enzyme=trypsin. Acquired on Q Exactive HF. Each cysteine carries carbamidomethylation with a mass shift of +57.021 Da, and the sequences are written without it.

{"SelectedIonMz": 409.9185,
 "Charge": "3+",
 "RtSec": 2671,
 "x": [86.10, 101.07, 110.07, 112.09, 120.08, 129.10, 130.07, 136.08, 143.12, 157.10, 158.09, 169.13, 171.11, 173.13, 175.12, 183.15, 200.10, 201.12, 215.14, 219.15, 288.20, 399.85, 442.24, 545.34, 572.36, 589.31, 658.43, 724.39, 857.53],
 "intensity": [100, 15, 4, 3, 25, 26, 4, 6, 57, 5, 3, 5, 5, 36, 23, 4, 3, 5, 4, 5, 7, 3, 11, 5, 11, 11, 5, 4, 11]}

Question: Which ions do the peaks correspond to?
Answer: 175.12 = y_1+, 288.20 = y_2+, 545.34 = y_4+, 658.43 = y_5+, 857.53 = y_7+, 171.11 = b_2+, 158.09 = y_1-NH3+, 143.12 = a_2+, 173.13 = internal TV-CO, 200.10 = internal AQ, 201.12 = internal TV, 215.14 = internal LT, 86.10 = imm. L/I, 101.07 = imm. Q, 112.09 = imm. R-NH3

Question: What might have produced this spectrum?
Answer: GLTVAQLKELR
Confidence: 99%
Other contenders: none found

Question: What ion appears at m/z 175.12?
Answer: Ion y_1+ is the peak at m/z 175.12: the last residue (R), charge 1+.

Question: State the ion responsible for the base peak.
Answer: Peak at m/z 86.10, assigned imm. L/I: the immonium ion of leucine or isoleucine.